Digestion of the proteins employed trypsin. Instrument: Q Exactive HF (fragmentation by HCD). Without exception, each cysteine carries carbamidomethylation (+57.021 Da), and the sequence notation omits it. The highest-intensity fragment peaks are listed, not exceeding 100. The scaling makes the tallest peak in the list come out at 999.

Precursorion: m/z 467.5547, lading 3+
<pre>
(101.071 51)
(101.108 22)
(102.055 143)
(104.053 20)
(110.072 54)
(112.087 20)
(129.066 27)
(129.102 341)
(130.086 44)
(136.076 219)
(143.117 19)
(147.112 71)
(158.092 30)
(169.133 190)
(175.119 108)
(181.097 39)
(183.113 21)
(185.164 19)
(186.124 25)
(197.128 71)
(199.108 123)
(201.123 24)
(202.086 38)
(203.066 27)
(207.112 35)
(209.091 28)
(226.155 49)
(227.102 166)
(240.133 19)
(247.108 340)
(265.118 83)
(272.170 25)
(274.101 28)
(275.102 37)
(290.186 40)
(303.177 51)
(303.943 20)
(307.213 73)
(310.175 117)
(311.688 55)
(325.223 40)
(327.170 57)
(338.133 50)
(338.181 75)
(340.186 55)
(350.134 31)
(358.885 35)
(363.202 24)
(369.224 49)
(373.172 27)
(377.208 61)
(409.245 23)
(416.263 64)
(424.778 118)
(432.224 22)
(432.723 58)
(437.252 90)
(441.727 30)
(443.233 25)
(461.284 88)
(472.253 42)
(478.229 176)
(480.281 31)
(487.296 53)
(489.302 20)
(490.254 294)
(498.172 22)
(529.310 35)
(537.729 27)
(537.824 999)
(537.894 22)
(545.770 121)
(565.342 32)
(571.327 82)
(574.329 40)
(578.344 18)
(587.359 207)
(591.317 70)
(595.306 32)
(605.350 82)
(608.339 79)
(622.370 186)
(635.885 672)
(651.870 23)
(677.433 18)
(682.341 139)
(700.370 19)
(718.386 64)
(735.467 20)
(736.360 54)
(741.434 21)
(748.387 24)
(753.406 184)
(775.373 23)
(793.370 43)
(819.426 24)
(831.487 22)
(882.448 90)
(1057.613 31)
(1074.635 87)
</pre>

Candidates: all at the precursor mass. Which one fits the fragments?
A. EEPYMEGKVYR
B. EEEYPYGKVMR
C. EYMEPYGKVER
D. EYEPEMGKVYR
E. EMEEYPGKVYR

D fits best. Number of matched b and y ions: 8 for A, 3 for B, 1 for C, 11 for D and 6 for E.

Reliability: very high
Peak identities: imm K = 101.108 | a1 = 102.055 | imm M = 104.053 | imm R-NH3 = 112.087 | imm Y = 136.076 | y1-NH3 = 158.092 | y1 = 175.119 | a2 = 265.118 | b2-H2O = 275.102 | y5-NH3++ = 303.177 | y5++ = 311.688 | y8+++ = 327.170 | y2 = 338.181 | y6++ = 377.208 | y7-H2O++ = 432.723 | y3 = 437.252 | y7++ = 441.727 | y8++ = 490.254 | y9-H2O++ = 545.770 | y4 = 565.342 | y5-NH3 = 605.350 | y5 = 622.370 | y6 = 753.406 | y7 = 882.448